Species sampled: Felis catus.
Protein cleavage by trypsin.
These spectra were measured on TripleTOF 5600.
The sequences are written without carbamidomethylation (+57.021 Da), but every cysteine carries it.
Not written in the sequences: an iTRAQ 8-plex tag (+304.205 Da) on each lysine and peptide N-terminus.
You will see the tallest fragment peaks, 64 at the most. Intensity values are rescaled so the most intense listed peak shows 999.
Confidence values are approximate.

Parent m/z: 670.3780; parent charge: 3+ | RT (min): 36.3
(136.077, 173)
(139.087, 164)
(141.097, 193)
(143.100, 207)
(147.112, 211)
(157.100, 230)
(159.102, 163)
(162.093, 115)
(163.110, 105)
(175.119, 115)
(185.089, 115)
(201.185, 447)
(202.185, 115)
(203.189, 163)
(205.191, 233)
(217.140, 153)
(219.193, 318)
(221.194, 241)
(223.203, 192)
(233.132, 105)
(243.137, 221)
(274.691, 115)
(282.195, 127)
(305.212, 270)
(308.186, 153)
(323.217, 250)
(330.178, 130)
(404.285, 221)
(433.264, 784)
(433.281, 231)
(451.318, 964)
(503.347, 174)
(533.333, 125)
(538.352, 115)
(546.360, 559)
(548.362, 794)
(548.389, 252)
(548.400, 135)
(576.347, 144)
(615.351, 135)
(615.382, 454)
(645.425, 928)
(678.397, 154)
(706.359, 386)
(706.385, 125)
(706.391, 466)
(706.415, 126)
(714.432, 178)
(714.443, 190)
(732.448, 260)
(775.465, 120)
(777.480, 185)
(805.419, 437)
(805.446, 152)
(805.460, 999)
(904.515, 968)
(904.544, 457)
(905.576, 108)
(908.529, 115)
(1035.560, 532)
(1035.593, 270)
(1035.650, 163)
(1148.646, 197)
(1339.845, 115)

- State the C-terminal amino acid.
  K, that is, lysine.

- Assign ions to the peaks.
  y1 +K = 451.32 | y2 +P = 548.36 | y2(2+) = 274.69 | y3 +P = 645.43 | y3(2+) = 323.22 | y4 +S = 732.45 | b1 +Q = 433.26 | b2 +I = 546.36 | b3 +C = 706.39 | b4 +V = 805.46 | b5 +V = 904.52 | b6 +M = 1035.56 | b7 +L = 1148.65 | y4-H2O = 714.44 | a3 = 678.40 | cleaved tag = 305.21

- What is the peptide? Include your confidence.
  QICVVMLESPPK
How sure: 0.99

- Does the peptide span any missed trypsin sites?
  No missed sites.

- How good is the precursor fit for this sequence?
  Expected m/z 670.3843; deviation -9.4 ppm.